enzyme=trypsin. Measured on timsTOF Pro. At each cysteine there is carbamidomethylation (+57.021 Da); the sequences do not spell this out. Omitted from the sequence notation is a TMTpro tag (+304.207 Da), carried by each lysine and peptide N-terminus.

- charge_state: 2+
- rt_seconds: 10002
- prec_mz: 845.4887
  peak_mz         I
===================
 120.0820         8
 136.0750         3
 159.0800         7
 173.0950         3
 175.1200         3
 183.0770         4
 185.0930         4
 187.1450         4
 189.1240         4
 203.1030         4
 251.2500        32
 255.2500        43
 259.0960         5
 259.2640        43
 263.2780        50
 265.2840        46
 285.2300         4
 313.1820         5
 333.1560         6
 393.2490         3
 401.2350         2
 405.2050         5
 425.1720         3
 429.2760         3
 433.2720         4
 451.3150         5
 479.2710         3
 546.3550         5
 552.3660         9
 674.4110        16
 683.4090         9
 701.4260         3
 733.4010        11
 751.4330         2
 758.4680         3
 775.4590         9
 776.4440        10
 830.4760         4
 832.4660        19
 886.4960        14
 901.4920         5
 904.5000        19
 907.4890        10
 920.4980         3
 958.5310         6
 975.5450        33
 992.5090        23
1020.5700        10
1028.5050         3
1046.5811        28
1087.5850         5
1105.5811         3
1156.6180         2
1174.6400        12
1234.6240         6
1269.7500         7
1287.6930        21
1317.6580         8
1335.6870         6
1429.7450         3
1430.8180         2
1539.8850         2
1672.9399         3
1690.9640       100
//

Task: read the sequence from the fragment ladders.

Precursor: m/z 845.4887; charge: 2+; neutral mass: 1688.963 Da.

With a proton (1.007) as the starting point, the b ladder from the N-terminus reads:
b1 433.2720: +432.2647 = Q with the terminal +304.21
b2 546.3550: +113.0830 = L/I
b3 674.4110: +128.0560 = Q
b4 775.4590: +101.0480 = T
b5 904.5000: +129.0410 = E
b6 975.5450: +71.0450 = A
b7 1046.5811: +71.0361 = A
b8 1174.6400: +128.0589 = Q
Gap from the last b ion to MH+ - H2O: 497.32 = a gap, not read here

So far the sequence reads QLQTEAAQ{497.32}, with masses in place of the unread parts. Any L could be I.

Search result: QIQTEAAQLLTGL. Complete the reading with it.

LLTGL weighs 497.321, for the gap of 497.32.
The peptide's calculated mass is 1688.963 Da.

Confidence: confident
Identified fragments: y2 (189.1240), b1 (433.2720), b2 (546.3550), b3 (674.4110), b4 (775.4590), b5-H2O (886.4960), b5 (904.5000), b6-NH3 (958.5310), b6 (975.5450), b7 (1046.5811), b8-H2O (1156.6180), b8 (1174.6400)
Likely interfering peptide: ALEDVCIETIEAGFMTK (3+), giving y2 (552.3660), y3 (683.4090), b4 (733.4010), y4 (830.4760), b5 (832.4660), b7 (1105.5811), b8 (1234.6240)